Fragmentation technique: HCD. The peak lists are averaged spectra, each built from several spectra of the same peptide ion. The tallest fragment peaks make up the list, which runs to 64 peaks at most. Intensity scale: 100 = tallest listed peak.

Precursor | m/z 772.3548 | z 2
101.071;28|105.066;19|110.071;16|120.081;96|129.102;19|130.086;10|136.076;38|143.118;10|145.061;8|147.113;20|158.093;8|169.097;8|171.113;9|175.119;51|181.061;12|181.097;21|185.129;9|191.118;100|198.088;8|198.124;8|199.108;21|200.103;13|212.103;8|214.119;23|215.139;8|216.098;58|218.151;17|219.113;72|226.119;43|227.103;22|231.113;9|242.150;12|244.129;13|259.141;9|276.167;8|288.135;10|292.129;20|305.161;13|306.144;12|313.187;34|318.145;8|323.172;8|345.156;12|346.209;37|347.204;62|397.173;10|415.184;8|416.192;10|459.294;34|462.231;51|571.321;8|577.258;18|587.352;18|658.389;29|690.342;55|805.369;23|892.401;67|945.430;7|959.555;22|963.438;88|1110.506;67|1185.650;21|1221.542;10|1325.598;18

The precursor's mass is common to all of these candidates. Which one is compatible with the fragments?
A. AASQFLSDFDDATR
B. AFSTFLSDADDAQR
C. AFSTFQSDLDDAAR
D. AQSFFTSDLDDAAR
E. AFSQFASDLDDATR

E, AFSQFASDLDDATR. Matching b and y ions: 5 for A, 4 for B, 4 for C, 4 for D and 13 for E.

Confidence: 99%
Ion assignments: 191.118 a2; 120.081 immonium F; 963.438 y9; 219.113 b2; 1110.506 y10; 892.401 y8; 347.204 y3; 216.098 int(SQ); 690.342 y6; 175.119 y1; 462.231 y4; 101.071 immonium Q; 805.369 y7; 1325.598 y12; 577.258 y5; 306.144 b3; 416.192 b4-H2O; 288.135 b3-H2O; 1221.542 y11-NH3; 259.141 y2-NH3; 415.184 int(LDDA); 198.088 int(SQ-H2O); 158.093 y1-NH3; 276.167 y2; 945.430 y9-H2O